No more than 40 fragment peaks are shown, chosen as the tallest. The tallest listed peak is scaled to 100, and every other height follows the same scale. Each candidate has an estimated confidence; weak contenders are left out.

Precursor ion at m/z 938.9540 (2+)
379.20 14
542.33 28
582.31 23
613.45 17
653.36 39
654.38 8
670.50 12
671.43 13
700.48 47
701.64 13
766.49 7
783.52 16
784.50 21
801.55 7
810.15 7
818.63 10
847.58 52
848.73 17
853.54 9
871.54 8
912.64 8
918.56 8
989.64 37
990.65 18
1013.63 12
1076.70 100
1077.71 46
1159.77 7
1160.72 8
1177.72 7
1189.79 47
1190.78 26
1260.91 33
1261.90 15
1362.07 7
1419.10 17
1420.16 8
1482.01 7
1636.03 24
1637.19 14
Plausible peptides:
1. QLGC(cam)GTALSAAFSAYFGR	firm, 99%
Monoisotopic mass: 1875.8938 Da | Intensity explained: 84% | Cleavages seen: 11 of 17 | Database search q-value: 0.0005 | Precursor neutral mass: 1875.893 Da | Residues the ladder does not order: Q1-L2, G3-T6, F16-R18
Ions assigned: 379.20 (y3), 542.33 (y4), 613.45 (y5), 700.48 (y6), 847.58 (y7), 918.56 (y8), 989.64 (y9), 1076.70 (y10), 1189.79 (y11), 1260.91 (y12), 1636.03 (y16), 818.63 (y16 2+), 801.55 (b8), 1177.72 (b12), 670.50 (b7-H2O), 671.43 (b7-NH3), 783.52 (b8-H2O), 784.50 (b8-NH3), 871.54 (b9-NH3), 1013.63 (b11-NH3), 1159.77 (b12-H2O), 1160.72 (b12-NH3), 1482.01 (b15-NH3), 701.64 (y6 M+1), 848.73 (y7 M+1), 990.65 (y9 M+1), 1077.71 (y10 M+1), 1190.78 (y11 M+1), 1261.90 (y12 M+1), 1637.19 (y16 M+1)

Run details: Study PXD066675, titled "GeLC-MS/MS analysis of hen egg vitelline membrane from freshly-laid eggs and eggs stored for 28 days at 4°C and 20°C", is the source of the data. Sample: Gallus gallus. The sample: strain: Lohmann Tradition laying hens; material: egg vitelline membrane; time: 28 days storage; treatment: storage at 4 °C. Peptides were produced with trypsin as the protease. Spectra were acquired on LTQ Orbitrap Velos. Fragment masses are of low resolution, good to about 0.5 m/z.